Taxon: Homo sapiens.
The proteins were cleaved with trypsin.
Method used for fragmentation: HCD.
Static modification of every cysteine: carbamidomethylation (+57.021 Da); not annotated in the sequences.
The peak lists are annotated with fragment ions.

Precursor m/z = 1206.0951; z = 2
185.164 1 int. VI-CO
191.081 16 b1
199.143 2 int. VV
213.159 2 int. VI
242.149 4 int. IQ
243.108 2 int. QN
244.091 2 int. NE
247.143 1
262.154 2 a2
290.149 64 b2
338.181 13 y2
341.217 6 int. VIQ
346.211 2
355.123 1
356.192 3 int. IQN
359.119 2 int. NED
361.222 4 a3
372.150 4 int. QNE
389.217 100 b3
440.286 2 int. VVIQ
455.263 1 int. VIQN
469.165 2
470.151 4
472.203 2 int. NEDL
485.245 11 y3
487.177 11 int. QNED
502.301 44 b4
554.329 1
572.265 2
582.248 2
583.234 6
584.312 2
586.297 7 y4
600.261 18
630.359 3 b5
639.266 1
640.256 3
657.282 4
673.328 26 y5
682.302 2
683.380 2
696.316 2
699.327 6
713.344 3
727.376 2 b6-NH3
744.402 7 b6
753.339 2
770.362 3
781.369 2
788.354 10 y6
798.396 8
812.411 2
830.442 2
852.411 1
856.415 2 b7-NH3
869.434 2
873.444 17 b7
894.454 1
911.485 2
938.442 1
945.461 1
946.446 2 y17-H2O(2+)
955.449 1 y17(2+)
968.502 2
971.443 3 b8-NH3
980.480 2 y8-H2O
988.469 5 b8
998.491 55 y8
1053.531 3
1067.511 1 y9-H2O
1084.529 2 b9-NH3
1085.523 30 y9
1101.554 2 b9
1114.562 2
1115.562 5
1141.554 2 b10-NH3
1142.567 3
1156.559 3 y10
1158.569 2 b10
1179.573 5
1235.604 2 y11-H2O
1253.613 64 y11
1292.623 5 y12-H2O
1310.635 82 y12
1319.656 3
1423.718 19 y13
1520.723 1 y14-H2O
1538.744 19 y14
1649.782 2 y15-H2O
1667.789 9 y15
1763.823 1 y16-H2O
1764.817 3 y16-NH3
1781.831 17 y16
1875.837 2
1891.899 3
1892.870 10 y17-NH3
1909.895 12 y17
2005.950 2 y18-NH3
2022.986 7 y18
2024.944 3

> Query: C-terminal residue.
Arginine (R).

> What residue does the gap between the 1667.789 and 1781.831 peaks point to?
The gap comes to 114.042. The residue that fits is asparagine (N), residue mass 114.043.

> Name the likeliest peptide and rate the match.
(+43.01)-FVVIQNEDLGPASPLDSTFYR
ID confidence: very high, 99%

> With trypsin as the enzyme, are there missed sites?
None were missed.